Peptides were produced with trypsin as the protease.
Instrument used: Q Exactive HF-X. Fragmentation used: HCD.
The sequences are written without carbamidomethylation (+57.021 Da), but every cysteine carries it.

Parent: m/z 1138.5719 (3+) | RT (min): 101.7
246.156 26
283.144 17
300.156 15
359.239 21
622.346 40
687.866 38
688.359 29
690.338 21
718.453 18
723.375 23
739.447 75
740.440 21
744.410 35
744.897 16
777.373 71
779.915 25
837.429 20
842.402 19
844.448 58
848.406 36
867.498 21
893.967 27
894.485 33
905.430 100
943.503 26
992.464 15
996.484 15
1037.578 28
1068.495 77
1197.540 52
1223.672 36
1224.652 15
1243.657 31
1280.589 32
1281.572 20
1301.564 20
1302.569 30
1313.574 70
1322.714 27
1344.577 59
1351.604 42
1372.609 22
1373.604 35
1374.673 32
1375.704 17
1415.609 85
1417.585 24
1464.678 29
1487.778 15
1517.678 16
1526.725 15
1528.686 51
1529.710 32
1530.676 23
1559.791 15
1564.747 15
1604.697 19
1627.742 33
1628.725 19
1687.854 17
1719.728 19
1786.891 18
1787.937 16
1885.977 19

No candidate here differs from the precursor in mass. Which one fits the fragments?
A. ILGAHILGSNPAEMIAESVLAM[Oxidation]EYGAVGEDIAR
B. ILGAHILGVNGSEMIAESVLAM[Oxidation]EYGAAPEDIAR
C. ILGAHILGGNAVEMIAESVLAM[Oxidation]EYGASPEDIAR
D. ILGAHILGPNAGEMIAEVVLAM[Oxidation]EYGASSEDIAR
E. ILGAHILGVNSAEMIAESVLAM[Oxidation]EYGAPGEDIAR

ILGAHILGPNAGEMIAEVVLAM[Oxidation]EYGASSEDIAR, listed as D. The counts of b and y ions that match are 3 for A, 3 for B, 3 for C, 23 for D and 3 for E.

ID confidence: high
Fragment annotation: 905.43 -> y(9), 1415.61 -> y(13), 1068.50 -> y(10), 777.37 -> y(7), 1344.58 -> y(12), 844.45 -> b(17)^2, 1197.54 -> y(11), 1528.69 -> y(14), 1351.60 -> y(13)-64, 622.35 -> b(13)^2, 687.87 -> b(14)^2, 848.41 -> y(8), 744.41 -> b(15)^2, 1627.74 -> y(15), 1243.66 -> b(13), 893.97 -> b(18)^2, 943.50 -> b(19)^2, 246.16 -> y(2), 779.92 -> b(16)^2, 690.34 -> y(6), 359.24 -> y(3), 718.45 -> b(7), 1687.85 -> b(17), 300.16 -> AEV internal, 1487.78 -> b(15)